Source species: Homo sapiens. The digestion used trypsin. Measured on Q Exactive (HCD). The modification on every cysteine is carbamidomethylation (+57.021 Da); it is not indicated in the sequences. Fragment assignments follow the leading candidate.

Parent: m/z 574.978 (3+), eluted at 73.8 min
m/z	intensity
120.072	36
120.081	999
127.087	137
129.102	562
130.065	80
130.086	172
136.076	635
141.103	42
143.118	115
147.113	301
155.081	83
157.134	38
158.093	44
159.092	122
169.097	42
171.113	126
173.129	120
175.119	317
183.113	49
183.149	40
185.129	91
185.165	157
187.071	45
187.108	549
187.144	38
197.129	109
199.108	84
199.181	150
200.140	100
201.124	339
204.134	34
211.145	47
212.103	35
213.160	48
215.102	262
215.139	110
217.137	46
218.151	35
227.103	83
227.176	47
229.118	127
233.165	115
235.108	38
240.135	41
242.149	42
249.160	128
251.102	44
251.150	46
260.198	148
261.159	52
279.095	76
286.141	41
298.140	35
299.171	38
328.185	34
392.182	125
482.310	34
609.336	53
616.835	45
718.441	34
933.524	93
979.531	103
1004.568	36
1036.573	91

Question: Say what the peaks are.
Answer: 129.102 is y1-H2O, 130.086 is y1-NH3, 136.076 is imm(Y), 147.113 is y1, 187.108 is a2, 215.102 is b2, 260.198 is y2, 328.185 is b3, 392.182 is int. IYD, 616.835 is y11++, 718.441 is y6, 933.524 is y8, 1004.568 is y9

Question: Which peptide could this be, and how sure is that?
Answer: DVIYDIASQAHLHLK
P(correct): 99%

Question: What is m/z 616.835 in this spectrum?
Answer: The signal at m/z 616.835 is annotated y11++: the last 11 residues (DIASQAHLHLK), charge 2+.

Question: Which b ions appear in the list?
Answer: b2 and b3.